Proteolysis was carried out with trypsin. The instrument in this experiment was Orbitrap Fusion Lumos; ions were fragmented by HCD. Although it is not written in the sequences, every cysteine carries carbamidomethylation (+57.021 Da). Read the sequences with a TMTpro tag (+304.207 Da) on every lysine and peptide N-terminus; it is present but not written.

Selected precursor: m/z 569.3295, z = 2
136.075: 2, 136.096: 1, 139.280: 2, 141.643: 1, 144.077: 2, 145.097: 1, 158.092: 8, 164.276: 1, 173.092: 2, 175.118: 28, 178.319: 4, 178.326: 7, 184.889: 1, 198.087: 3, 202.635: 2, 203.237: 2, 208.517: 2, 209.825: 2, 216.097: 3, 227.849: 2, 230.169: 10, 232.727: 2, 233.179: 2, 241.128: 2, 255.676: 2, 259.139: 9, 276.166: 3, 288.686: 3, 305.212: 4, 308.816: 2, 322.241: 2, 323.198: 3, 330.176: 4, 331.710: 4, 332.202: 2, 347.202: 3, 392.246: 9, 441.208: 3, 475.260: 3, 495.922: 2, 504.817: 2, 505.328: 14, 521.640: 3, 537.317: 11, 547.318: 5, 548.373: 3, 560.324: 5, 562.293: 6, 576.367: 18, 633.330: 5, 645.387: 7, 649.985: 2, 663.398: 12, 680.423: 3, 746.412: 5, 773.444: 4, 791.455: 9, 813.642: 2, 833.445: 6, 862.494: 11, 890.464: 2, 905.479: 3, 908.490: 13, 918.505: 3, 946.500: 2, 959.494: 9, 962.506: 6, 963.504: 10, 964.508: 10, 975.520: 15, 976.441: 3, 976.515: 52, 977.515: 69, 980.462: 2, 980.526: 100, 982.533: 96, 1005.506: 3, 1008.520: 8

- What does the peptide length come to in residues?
  Length: 8 residues.

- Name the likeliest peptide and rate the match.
  SLASQATR
Reliability: near certain

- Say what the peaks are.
  158.092 (y1-NH3) | 175.118 (y1) | 259.139 (y2-NH3) | 276.166 (y2) | 305.212 (tag ion) | 330.176 (y3-NH3) | 347.202 (y3) | 392.246 (b1) | 475.260 (y4) | 505.328 (b2) | 548.373 (a3) | 560.324 (prec-H2O++) | 562.293 (y5) | 576.367 (b3) | 633.330 (y6) | 645.387 (b4-H2O) | 663.398 (b4) | 746.412 (y7) | 773.444 (b5-H2O) | 791.455 (b5) | 862.494 (b6)